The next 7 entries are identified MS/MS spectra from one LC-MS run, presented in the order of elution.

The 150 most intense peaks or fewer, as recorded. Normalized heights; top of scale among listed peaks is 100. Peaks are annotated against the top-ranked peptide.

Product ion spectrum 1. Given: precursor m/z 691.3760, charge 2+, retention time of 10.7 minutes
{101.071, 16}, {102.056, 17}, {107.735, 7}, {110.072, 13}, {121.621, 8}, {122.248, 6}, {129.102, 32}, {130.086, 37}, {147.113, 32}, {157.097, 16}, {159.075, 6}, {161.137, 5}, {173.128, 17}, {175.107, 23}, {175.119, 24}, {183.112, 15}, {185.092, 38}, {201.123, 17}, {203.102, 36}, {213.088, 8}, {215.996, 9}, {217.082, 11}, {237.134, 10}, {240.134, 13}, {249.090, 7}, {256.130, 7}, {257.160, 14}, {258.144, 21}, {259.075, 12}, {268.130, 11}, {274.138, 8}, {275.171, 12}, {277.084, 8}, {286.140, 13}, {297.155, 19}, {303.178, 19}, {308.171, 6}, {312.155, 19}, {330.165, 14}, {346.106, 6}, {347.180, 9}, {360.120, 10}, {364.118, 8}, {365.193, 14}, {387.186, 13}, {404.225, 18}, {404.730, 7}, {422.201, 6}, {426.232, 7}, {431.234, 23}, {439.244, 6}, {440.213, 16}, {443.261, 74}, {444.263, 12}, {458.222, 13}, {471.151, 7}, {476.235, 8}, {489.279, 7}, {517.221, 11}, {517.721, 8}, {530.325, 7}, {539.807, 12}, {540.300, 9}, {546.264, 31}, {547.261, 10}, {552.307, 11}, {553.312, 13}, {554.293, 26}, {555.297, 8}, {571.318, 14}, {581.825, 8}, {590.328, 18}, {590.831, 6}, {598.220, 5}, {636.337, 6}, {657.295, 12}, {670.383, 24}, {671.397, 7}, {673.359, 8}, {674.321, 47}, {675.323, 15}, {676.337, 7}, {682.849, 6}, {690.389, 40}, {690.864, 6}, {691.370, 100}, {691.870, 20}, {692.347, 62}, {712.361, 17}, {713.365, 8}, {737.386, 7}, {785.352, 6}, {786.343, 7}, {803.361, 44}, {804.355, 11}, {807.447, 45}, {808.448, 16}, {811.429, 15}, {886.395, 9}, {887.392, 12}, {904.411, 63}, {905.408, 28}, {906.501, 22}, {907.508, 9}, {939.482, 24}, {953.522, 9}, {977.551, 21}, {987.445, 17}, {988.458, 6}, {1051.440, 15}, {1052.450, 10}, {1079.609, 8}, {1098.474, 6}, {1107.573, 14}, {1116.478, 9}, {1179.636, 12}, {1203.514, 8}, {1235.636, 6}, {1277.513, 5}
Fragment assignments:
147.113,y1
275.171,y2
443.261,y4
571.318,y5
670.383,y6
807.447,y7
404.225,y7^2+
977.551,y9
489.279,y9^2+
539.807,y10^2+
1179.636,y11
590.328,y11^2+
203.102,b2
476.235,b5
712.361,b7
811.429,b8
939.482,b9
1107.573,b11
554.293,b11^2+
1235.636,b12
129.102,y1-18
130.086,y1-17
257.160,y2-18
258.144,y2-17
426.232,y4-17
185.092,b2-18
286.140,b3-18
387.186,b4-18
458.222,b5-18
175.107,a2
691.370,prec^2+
237.134,int. VH
256.130,int. TTA-18
274.138,int. TTA
297.155,int. QPA
308.171,int. AVH
365.193,int. HVQ
101.071,imm. Q
110.072,imm. H
404.730,y7^2+ iso1
444.263,y4 iso1
590.831,y11^2+ iso1
691.870,prec^2+ iso1
713.365,b7 iso1
808.448,y7 iso1
Candidate: TTTTAVHVQPAQK - near certain
PTMs: none
Protein match: Titin (Ttn, A0A8I5ZUN3)
Species: Rattus norvegicus
Precursor neutral mass: 1380.737 Da
Probably co-isolated: LSEM[Oxidation]TEQDQQR, 2+, precursor 690.81. Ions: y1 175.119, b2 201.123, y2 303.178, b3 330.165, y3 431.234, y4 546.264, y5 674.321, y6 803.361, y7 904.411, y8 1051.440

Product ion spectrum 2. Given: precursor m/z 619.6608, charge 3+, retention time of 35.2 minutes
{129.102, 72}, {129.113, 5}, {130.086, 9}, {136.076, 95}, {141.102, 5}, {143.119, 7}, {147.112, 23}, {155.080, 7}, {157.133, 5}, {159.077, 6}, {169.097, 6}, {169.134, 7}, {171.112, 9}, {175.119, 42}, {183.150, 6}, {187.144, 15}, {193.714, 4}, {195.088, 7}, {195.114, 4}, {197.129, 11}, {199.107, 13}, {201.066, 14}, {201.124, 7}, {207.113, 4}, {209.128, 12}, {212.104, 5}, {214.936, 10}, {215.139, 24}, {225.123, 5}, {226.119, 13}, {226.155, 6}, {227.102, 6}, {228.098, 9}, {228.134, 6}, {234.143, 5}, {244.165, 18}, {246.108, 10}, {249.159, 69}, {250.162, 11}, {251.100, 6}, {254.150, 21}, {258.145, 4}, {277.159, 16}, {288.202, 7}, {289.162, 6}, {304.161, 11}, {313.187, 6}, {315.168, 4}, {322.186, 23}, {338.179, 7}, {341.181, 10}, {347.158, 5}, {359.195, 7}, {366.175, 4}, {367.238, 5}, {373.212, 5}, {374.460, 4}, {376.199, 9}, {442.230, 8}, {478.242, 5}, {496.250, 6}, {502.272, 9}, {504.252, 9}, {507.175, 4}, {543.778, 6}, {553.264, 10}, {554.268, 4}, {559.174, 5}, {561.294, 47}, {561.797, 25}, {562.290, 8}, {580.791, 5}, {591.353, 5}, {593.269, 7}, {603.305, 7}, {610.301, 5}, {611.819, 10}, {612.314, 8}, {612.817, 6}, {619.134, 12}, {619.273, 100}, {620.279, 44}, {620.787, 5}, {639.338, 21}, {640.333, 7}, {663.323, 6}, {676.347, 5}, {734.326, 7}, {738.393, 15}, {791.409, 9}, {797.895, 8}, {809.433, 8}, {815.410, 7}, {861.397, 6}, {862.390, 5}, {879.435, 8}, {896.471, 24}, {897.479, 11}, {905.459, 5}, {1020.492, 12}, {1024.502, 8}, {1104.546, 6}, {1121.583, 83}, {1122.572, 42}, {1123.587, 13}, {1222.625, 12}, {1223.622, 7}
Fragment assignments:
175.119,y1
289.162,y2
502.272,y4
639.338,y5
738.393,y6
809.433,y7
896.471,y8
1121.583,y10
561.294,y10^2+
1222.625,y11
611.819,y11^2+
277.159,b2
879.435,y8-17
1104.546,y10-17
603.305,y11-17^2+
504.252,b5-18
249.159,a2
143.119,int. AV-28
159.077,int. GT
171.112,int. AV
187.144,int. TL-28
197.129,int. TL-18
199.107,int. TP
215.139,int. TL
226.119,int. PQ
228.098,int. SGT-18
246.108,int. SGT
251.100,int. YS
258.145,int. SAV
359.195,int. SGTL
129.113,imm. R
136.076,imm. Y
250.162,a2 iso1
561.797,y10^2+ iso1
897.479,y8 iso1
1223.622,y11 iso1
Candidate: IYSGTLTPQSAVHNVNR - near certain
PTMs: none
Protein match: Ribosome-releasing factor 2, mitochondrial (Gfm2, Q5BJP6)
Species: Rattus norvegicus
Precursor neutral mass: 1855.961 Da

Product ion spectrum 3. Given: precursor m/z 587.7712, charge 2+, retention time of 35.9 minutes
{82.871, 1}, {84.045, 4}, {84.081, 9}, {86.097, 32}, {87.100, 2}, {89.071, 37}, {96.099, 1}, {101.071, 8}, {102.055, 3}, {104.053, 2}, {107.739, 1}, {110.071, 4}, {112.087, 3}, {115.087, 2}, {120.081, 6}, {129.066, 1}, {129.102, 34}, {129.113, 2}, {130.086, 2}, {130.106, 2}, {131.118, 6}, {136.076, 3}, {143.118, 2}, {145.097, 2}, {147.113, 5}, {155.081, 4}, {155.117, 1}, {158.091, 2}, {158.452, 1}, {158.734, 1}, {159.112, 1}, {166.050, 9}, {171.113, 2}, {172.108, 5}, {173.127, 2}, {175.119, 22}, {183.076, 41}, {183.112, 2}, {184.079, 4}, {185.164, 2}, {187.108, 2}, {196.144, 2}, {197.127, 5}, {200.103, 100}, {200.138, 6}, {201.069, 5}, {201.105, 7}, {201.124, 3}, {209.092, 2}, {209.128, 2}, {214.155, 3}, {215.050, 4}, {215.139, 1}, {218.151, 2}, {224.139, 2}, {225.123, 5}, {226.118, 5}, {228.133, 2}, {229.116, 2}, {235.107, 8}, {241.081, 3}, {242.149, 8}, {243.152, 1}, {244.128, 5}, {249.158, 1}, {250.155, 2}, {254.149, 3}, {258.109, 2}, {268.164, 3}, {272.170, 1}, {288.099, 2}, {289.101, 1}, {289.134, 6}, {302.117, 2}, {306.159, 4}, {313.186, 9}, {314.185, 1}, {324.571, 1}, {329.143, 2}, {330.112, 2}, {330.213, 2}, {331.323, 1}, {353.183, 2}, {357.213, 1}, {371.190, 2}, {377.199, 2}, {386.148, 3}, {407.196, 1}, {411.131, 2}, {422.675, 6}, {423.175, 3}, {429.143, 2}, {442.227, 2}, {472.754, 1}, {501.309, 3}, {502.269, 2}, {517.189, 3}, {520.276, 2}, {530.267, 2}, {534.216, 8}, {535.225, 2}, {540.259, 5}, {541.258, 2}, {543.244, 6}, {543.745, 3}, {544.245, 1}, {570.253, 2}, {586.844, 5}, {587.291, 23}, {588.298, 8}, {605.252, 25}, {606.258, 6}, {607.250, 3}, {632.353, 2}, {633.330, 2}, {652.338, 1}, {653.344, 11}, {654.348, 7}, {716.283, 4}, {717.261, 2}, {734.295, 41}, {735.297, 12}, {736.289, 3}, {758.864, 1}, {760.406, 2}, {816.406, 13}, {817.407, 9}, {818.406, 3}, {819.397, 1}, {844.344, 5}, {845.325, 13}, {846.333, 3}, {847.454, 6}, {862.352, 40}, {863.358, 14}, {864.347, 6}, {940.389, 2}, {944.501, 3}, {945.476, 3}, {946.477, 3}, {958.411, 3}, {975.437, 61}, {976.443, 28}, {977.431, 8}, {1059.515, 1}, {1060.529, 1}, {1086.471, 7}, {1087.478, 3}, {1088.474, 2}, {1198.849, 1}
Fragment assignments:
175.119,y1
306.159,y2
534.216,y3
605.252,y4
734.295,y5
862.352,y6
975.437,y7
200.103,b2
313.186,b3
158.091,y1-17
289.134,y2-17
517.189,y3-17
716.283,y5-18
717.261,y5-17
844.344,y6-18
845.325,y6-17
422.675,y6-18^2+
958.411,y7-17
1086.471,y8-17
543.244,y8-18^2+
183.076,b2-17
172.108,a2
214.155,int. QL-28
242.149,int. QL
258.109,int. QE
329.143,int. QEA
353.183,int. LQE-18
371.190,int. LQE
411.131,int. EAC[Nethylmaleimide]-18
429.143,int. EAC[Nethylmaleimide]
442.227,int. LQEA
84.045,imm. E-18
86.097,imm. L/I
101.071,imm. Q
102.055,imm. E
104.053,imm. M
112.087,imm. R-17
129.113,imm. R
87.100,imm. L/I iso1
184.079,b2-17 iso1
201.105,b2 iso1
243.152,int. QL iso1
423.175,y6-18^2+ iso1
535.225,y3 iso1
543.745,y8-18^2+ iso1
544.245,y8-18^2+ iso2
606.258,y4 iso1
735.297,y5 iso1
846.333,y6-17 iso1
863.358,y6 iso1
976.443,y7 iso1
1087.478,y8-17 iso1
1088.474,y8-17 iso2
Candidate: AQLQEAC[Nethylmaleimide]MR - near certain
PTMs: N-ethylmaleimide on C7
Protein match: Tripartite motif-containing protein 72 (Trim72, A0JPQ4)
Species: Rattus norvegicus
Precursor neutral mass: 1173.528 Da

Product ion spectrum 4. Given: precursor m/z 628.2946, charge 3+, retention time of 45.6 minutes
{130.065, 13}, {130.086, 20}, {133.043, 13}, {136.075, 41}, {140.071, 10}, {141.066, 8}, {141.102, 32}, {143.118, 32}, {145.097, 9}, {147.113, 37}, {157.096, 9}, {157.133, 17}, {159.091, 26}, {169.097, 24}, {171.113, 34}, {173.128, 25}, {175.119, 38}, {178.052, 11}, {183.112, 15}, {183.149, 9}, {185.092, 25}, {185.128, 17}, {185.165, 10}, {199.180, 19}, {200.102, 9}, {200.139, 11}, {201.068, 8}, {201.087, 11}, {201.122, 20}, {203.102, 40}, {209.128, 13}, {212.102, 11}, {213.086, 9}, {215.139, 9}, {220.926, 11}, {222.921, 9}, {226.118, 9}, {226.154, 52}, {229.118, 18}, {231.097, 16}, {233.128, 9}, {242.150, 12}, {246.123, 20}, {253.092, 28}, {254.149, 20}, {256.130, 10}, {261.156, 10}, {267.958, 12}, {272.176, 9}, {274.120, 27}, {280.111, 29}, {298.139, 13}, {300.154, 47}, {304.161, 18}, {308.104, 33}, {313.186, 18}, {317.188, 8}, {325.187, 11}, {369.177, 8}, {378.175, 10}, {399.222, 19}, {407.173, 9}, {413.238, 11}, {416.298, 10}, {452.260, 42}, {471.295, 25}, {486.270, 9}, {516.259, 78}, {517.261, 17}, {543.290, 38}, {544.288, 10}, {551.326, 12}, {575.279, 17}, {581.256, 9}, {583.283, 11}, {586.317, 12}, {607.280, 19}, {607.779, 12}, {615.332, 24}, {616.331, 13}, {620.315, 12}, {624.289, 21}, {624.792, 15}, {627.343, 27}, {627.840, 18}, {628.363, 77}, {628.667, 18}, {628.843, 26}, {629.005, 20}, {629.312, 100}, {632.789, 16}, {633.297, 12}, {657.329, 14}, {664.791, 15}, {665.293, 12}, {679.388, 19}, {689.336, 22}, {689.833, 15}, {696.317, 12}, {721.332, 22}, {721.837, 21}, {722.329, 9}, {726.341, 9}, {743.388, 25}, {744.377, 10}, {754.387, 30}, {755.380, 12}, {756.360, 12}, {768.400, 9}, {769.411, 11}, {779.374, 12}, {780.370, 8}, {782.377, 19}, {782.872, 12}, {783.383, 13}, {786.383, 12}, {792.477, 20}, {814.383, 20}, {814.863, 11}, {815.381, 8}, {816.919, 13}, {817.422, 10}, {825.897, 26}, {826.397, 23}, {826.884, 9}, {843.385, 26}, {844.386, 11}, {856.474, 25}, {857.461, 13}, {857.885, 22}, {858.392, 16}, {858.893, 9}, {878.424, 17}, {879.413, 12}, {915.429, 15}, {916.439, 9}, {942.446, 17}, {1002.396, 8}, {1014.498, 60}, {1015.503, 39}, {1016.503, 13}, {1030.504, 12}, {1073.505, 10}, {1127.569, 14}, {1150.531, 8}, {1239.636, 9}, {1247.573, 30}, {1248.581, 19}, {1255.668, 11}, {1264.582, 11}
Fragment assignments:
147.113,y1
212.102,y3^2+
607.280,y10^2+
664.791,y11^2+
721.332,y12^2+
814.383,y13^2+
857.885,y14^2+
169.097,b2
256.130,b3
130.086,y1-17
575.279,y10-64^2+
1264.582,y11-64
689.336,y12-64^2+
782.377,y13-64^2+
825.897,y14-64^2+
141.102,a2
159.091,imm. W
607.779,y10^2+ iso1
665.293,y11^2+ iso1
689.833,y12-64^2+ iso1
721.837,y12^2+ iso1
782.872,y13-64^2+ iso1
826.397,y14-64^2+ iso1
858.392,y14^2+ iso1
858.893,y14^2+ iso2
Candidate: APSWIDTGLSEM[Oxidation]RM[Oxidation]EK - very likely
PTMs: oxidation on M12 and oxidation on M14
Protein match: Alpha-crystallin B chain (Cryab, P23928)
Species: Rattus norvegicus
Precursor neutral mass: 1881.862 Da
Probably co-isolated: VAEVLQVPPM[Oxidation]R, 2+, precursor 627.85. Ions: b2 171.113, y1 175.119, b3 300.154, b4 399.222, y4 516.259, y6 743.388, y7 856.474

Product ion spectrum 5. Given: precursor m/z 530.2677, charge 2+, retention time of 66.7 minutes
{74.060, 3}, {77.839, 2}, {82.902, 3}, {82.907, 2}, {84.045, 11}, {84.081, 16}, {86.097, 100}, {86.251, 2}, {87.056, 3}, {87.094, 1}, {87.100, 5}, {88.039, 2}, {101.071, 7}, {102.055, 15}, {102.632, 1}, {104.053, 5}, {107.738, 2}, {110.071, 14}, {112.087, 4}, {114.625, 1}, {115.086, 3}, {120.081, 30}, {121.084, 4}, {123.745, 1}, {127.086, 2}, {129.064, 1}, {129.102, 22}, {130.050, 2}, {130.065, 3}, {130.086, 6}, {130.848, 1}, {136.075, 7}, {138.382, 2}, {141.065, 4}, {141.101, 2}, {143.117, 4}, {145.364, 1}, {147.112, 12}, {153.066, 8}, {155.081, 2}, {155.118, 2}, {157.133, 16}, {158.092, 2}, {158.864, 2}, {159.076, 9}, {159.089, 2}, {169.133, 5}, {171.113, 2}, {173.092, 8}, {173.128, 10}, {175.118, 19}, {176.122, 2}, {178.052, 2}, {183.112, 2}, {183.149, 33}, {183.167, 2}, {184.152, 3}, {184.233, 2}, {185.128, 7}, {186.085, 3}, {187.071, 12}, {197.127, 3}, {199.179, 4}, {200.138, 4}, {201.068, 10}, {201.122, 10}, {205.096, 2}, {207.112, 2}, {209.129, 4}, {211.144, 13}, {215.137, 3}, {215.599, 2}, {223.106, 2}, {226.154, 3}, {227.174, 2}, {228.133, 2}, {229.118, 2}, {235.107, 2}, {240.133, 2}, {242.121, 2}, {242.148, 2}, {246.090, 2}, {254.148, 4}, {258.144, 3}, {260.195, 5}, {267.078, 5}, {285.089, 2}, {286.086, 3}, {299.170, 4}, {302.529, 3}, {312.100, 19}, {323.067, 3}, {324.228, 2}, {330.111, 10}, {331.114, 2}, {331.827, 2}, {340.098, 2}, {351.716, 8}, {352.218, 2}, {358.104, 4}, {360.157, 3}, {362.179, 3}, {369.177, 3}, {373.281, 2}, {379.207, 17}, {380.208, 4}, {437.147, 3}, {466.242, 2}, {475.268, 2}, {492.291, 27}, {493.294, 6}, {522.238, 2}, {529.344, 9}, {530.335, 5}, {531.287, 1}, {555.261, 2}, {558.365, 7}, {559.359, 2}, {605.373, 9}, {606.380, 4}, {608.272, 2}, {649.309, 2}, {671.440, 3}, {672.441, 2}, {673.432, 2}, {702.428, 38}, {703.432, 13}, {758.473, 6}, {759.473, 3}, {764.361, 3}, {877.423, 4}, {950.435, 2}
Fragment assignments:
175.118,y1
379.207,y3
492.291,y4
605.373,y5
702.428,y6
351.716,y6^2+
358.104,b2
158.092,y1-17
362.179,y3-17
475.268,y4-17
340.098,b2-18
437.147,b3-18
102.055,a1
330.111,a2
324.228,int. PII
84.045,imm. E-18
86.097,imm. L/I
112.087,imm. R-17
120.081,imm. F
121.084,imm. F iso1
176.122,y1 iso1
331.114,a2 iso1
352.218,y6^2+ iso1
380.208,y3 iso1
493.294,y4 iso1
606.380,y5 iso1
703.432,y6 iso1
Candidate: EC[Nethylmaleimide]PIIGFR - near certain
PTMs: N-ethylmaleimide on C2
Precursor neutral mass: 1058.521 Da

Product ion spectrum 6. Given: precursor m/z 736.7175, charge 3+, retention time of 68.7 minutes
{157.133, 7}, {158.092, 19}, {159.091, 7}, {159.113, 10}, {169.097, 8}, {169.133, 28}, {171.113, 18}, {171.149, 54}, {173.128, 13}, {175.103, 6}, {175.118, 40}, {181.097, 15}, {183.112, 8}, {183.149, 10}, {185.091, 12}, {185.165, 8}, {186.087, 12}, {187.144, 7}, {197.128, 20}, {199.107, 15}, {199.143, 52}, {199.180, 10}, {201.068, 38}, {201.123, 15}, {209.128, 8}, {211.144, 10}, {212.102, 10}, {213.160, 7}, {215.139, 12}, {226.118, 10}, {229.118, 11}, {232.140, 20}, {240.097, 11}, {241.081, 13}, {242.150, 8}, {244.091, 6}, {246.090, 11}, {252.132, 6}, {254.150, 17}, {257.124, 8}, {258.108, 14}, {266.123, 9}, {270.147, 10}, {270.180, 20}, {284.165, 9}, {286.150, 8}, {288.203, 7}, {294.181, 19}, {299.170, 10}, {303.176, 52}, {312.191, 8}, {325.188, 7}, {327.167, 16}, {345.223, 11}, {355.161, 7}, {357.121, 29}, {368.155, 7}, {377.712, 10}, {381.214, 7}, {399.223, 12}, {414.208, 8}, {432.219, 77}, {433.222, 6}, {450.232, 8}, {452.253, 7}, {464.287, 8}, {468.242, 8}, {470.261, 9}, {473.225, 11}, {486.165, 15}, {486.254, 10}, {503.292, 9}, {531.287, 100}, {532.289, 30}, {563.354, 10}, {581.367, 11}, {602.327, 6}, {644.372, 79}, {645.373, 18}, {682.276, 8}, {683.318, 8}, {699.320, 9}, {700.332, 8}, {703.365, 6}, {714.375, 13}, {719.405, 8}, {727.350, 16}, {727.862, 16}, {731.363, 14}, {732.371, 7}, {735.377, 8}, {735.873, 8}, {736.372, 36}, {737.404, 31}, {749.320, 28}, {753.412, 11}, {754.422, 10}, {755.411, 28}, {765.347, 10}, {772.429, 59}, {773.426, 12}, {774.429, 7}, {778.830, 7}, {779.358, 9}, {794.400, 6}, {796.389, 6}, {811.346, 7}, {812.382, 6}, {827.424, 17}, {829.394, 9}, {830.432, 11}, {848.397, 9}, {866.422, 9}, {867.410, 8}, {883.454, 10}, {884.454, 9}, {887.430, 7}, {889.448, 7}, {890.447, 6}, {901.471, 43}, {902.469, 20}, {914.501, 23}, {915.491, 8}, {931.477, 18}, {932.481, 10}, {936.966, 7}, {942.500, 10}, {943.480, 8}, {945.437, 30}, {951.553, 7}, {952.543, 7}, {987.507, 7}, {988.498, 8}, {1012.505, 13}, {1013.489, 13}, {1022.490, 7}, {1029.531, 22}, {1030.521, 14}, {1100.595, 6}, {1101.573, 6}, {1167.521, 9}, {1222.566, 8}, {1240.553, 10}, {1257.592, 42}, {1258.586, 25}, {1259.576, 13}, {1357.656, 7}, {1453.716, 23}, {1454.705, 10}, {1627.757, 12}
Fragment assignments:
175.118,y1
232.140,y2
303.176,y3
432.219,y4
531.287,y5
644.372,y6
772.429,y7
901.471,y8
1029.531,y9
1257.592,y10
1453.716,y12
727.350,y12^2+
1627.757,y14
199.143,b2
270.180,b3
581.367,b6
951.553,b10
158.092,y1-17
286.150,y3-17
414.208,y4-18
377.712,y7-18^2+
883.454,y8-18
1012.505,y9-17
1240.553,y10-17
563.354,b6-18
171.149,a2
169.097,int. AP
169.133,int. PV-28
171.113,int. VA
173.128,int. IS-28
181.097,int. PT-18
183.112,int. IS-18
185.091,int. SP
185.165,int. LV-28
187.144,int. TI-28
197.128,int. PV
199.107,int. PT
201.123,int. IS
213.160,int. LV
215.139,int. TI
229.118,int. VE
240.097,int. QE-18
242.150,int. QL
258.108,int. QE
294.181,int. PTI-18
312.191,int. PTI
357.121,int. C[Nethylmaleimide]Q
399.223,int. PTIS
470.261,int. EQLV
486.165,int. C[Nethylmaleimide]QE
486.254,int. PTISS
433.222,y4 iso1
532.289,y5 iso1
645.373,y6 iso1
773.426,y7 iso1
774.429,y7 iso2
884.454,y8-18 iso1
902.469,y8 iso1
1258.586,y10 iso1
Candidate: VVAPTISSPVC[Nethylmaleimide]QEQLVEAGR - near certain
PTMs: N-ethylmaleimide on C11
Precursor neutral mass: 2207.131 Da

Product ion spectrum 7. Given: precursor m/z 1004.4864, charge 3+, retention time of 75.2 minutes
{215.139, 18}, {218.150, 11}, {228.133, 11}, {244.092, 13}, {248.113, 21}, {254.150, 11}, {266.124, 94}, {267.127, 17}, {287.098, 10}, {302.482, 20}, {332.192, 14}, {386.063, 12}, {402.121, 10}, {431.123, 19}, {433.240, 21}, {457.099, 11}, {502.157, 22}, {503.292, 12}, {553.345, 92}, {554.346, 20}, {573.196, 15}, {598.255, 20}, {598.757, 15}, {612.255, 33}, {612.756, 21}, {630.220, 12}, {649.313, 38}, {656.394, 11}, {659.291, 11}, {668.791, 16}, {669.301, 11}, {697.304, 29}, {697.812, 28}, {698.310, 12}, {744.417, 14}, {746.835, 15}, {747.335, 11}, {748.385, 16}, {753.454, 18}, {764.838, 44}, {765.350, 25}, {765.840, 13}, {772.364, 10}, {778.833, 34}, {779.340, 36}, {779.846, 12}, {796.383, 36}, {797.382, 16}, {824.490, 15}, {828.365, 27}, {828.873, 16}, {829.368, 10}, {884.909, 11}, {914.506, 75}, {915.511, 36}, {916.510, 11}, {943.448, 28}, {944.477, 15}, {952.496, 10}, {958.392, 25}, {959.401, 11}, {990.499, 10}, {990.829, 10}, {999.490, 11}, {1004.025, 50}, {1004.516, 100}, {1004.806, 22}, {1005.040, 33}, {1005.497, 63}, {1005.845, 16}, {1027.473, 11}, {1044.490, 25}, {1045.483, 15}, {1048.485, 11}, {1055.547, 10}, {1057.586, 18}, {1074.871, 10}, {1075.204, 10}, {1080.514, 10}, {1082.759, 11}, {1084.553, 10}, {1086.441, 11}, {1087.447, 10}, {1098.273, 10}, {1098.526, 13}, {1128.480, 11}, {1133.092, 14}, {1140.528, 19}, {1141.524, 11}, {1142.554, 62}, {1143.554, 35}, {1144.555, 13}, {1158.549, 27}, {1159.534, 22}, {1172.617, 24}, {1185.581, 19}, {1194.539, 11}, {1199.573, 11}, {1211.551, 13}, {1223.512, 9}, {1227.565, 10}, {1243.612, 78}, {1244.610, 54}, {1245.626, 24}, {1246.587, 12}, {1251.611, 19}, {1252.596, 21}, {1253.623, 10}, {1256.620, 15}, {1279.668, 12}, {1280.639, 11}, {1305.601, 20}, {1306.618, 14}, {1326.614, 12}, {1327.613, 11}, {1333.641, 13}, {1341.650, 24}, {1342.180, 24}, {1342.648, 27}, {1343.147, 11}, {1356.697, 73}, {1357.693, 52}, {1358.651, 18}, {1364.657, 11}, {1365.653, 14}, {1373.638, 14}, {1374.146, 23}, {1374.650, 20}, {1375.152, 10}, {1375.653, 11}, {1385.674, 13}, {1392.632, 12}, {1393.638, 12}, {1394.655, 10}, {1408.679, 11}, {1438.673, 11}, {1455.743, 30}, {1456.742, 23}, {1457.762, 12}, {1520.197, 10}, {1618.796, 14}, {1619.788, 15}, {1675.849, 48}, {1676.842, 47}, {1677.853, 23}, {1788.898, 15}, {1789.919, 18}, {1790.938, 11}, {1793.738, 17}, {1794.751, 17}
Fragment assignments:
503.292,y5
914.506,y9
1142.554,y10
1243.612,y11
1356.697,y12
1455.743,y13
1618.796,y14
1675.849,y15
1788.898,y16
1251.611,y21^2+
1373.638,y23^2+
266.124,b3
1086.441,b9
1223.512,b10
612.255,b10^2+
668.791,b11^2+
697.304,b12^2+
778.833,b13^2+
828.365,b14^2+
884.909,b15^2+
1341.650,y23-64^2+
1364.657,y23-18^2+
248.113,b3-18
433.240,int. LGYV
267.127,b3 iso1
612.756,b10^2+ iso1
697.812,b12^2+ iso1
698.310,b12^2+ iso2
779.340,b13^2+ iso1
779.846,b13^2+ iso2
828.873,b14^2+ iso1
829.368,b14^2+ iso2
915.511,y9 iso1
916.510,y9 iso2
1087.447,b9 iso1
1143.554,y10 iso1
1144.555,y10 iso2
1244.610,y11 iso1
1357.693,y12 iso1
1374.146,y23^2+ iso1
1374.650,y23^2+ iso2
1375.152,y23^2+ iso3
1456.742,y13 iso1
1619.788,y14 iso1
1676.842,y15 iso1
1677.853,y15 iso2
Candidate: AGHPFM[Oxidation]WNEHLGYVLTC[Nethylmaleimide]PSNLGTGLR - very likely
PTMs: oxidation on M6 and N-ethylmaleimide on C17
Protein match: Creatine kinase M-type (Ckm, P00564)
Species: Rattus norvegicus
Precursor neutral mass: 3010.437 Da

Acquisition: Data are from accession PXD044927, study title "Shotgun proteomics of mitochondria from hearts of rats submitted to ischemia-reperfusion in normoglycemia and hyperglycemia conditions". Sample source (organism): Rattus norvegicus. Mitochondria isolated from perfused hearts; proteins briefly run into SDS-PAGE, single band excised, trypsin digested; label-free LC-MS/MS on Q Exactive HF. Experimental condition: material: cardiac mitochondria; treatment: ex vivo ischemia-reperfusion; medium: hyperglycemic Krebs-Henseleit buffer. Enzyme used for proteolysis: trypsin. For these measurements the instrument was Q Exactive HF.